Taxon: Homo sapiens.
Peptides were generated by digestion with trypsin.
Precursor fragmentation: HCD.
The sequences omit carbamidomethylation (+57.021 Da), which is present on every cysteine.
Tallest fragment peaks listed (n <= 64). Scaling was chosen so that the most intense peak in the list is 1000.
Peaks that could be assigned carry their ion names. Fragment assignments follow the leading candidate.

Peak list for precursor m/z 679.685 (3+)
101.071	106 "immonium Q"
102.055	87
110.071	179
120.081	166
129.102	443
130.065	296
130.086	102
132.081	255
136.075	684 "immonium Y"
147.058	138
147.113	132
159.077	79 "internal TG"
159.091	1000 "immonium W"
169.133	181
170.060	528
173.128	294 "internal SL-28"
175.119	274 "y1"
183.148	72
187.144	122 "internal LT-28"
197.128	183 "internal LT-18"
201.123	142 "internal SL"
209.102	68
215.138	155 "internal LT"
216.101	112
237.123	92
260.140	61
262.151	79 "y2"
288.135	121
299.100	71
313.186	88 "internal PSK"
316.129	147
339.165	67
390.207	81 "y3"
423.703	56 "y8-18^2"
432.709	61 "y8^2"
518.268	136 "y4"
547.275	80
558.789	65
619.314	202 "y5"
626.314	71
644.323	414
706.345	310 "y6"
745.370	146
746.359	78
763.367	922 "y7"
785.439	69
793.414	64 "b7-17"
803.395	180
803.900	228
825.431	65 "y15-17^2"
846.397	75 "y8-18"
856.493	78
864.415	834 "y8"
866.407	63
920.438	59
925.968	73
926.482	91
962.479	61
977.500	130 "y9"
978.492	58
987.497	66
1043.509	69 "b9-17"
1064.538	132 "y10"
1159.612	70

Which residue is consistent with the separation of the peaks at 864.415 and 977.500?
A difference of 113.085 is observed; it matches leucine or isoleucine (L/I), residue mass 113.084.

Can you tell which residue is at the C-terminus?
Arginine, symbol R.

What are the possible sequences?
  WPSKPLTYSLTGSTQQSR	0.99

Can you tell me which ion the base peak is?
The ion at m/z 159.091 is immonium W, corresponding to the immonium ion of tryptophan.

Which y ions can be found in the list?
y1, y2, y3, y4, y5, y6, y7, y8, y9 and y10.